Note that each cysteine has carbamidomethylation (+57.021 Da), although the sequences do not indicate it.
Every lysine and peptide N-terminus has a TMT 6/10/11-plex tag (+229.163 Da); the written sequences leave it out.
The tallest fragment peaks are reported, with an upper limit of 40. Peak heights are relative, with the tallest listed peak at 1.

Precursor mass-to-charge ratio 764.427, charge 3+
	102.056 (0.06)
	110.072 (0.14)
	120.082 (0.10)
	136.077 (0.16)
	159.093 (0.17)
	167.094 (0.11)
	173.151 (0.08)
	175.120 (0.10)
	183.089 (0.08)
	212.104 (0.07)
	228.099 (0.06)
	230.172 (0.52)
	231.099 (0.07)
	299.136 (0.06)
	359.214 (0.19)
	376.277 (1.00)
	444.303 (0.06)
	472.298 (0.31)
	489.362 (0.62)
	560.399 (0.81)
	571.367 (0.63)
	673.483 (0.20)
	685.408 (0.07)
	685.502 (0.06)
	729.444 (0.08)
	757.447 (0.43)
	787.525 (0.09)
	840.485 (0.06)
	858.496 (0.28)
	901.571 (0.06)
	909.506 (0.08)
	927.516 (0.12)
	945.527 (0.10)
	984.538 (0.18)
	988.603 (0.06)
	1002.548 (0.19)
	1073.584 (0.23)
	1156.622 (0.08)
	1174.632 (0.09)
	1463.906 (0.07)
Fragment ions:
102.056 E immonium
159.093 W immonium
230.172 cleaved tag
231.099 TE internal
359.214 b1
376.277 y1
444.303 a2
472.298 b2
489.362 y2
560.399 y3
571.367 b3
673.483 y4
757.447 b4
787.525 y5
840.485 b5-H2O
858.496 b5
901.571 y6
927.516 b6-H2O
945.527 b6
984.538 b7-H2O
988.603 y7
1002.548 b7
1073.584 b8
1156.622 b9-H2O
1174.632 b9
Leading candidate: EIVWTSGATESNNLAIK
Confidence: 0.99
Lower-ranked matches: none found
Modified residues: only the fixed ones; Elemental formula: C96[13C]8H169N23[15N]2O32; Explained intensity: 83%; Backbone bonds with an ion: 16 of 16; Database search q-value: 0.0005; Protein match: Cysteine desulfurase IscS (iscS, Q0KCH2); Residues: 69-85; Species: Cupriavidus necator; Observed mass: 2290.259 Da; Residues the ladder does not order: none

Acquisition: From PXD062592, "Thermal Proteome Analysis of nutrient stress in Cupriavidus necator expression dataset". The origin of the sample is Cupriavidus necator H16. Peptides were produced with trypsin as the protease. The spectra were recorded on Q Exactive. These are deconvoluted peaks, so an ion of higher charge, the precursor included, can appear at its 1+ m/z.